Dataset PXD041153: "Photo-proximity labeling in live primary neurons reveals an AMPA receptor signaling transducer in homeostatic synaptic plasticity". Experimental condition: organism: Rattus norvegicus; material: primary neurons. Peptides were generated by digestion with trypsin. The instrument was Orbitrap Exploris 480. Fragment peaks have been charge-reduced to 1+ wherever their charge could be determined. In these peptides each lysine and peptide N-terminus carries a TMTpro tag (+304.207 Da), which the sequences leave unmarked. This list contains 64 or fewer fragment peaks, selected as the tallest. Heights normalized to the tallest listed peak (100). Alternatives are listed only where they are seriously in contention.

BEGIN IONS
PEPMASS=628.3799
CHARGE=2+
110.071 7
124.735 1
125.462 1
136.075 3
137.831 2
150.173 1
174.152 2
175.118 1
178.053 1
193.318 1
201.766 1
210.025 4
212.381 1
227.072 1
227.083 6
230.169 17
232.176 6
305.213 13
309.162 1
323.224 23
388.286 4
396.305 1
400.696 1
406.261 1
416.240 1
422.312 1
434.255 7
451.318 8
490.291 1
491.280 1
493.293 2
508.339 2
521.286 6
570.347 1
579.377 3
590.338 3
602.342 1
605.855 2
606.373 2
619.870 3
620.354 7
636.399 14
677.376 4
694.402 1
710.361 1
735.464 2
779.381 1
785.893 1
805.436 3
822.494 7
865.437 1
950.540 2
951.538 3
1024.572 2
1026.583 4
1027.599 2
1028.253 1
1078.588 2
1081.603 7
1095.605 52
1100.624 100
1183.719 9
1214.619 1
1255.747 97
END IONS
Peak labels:
mz,ion
451.318,y1+
508.339,y2+
579.377,y3+
636.399,y4+
735.464,y5+
822.494,y6+
434.255,b1+
521.286,b2+
620.354,b3+
677.376,b4+
805.436,b6+
602.342,b3-H2O+
406.261,a1+
493.293,a2+
1255.747,p+
305.213,whole tag
Assignment: ESVGAGK (90%)
Calculated monoisotopic mass: 1254.7429 Da; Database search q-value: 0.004; Observed mass: 1254.745 Da; Order not shown by the fragments: none